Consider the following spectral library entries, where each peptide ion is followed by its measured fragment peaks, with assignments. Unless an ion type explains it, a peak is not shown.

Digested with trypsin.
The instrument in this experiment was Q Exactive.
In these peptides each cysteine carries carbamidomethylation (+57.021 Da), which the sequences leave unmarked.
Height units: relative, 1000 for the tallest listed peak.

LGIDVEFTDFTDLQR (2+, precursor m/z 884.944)
(120.081, 624)[imm F] (143.118, 182)[a2] (171.112, 125)[b2] (175.119, 465)[y1] (201.123, 289)[int(ID-28)] (215.103, 161)[int(DV)] (229.118, 323)[int(ID)] (399.222, 456)[b4]
(416.261, 486)[y3] (779.405, 555)[y6] (894.426, 238)[y7] (995.468, 344)[y8] (1142.538, 1000)[y9] (1271.574, 998)[y10]
Probability: 0.99